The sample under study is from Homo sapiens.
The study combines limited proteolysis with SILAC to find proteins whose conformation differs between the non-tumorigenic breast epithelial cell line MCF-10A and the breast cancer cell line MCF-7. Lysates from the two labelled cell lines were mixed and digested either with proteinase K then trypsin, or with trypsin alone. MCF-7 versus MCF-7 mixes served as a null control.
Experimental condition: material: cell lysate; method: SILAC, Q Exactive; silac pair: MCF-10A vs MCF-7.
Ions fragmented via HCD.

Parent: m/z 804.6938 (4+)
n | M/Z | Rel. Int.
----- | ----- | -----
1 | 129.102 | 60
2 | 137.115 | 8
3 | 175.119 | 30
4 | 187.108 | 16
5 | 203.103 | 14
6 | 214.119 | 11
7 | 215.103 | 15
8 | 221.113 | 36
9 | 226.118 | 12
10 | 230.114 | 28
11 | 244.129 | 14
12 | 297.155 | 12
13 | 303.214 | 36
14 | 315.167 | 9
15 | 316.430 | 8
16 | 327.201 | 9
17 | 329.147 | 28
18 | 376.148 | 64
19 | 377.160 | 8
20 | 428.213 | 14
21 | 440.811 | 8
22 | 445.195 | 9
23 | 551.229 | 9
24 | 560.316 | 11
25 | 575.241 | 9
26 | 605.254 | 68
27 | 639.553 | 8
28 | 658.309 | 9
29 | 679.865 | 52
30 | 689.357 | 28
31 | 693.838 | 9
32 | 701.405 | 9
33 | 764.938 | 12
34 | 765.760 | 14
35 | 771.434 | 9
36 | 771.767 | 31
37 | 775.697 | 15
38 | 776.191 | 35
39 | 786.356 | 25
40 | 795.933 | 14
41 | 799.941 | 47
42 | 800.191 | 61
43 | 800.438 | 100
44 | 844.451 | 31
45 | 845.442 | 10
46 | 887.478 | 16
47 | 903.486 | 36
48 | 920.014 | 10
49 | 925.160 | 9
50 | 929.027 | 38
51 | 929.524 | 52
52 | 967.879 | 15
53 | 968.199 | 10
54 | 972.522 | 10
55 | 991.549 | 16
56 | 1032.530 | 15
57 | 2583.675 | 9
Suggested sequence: DKAKLKKTETQEKNTLPTKETIEQEKR with an M+1 precursor (confidence 45%); or DKAKLKKTETQEKN(deam)TLPTKETIEQEKR (confidence 40%)
Organism: Homo sapiens
Ions assigned (first sequence): y1 175.119, y2 303.214, y4 560.316, y5 689.357, y7 903.486, y8 1032.530, y11²⁺ 679.865, y16²⁺ 972.522, y21³⁺ 844.451, b2 244.129, b3 315.167, b13²⁺ 764.938, b16²⁺ 929.027, b20³⁺ 771.434, b2-H2O 226.118, b3-H2O 297.155, b16-H2O²⁺ 920.014, prec-H2O⁴⁺ 799.941, prec-NH3⁴⁺ 800.191, int. PTK 327.201, b20³⁺ isotope 771.767, prec-NH3⁴⁺ isotope 800.438, b16²⁺ isotope 929.524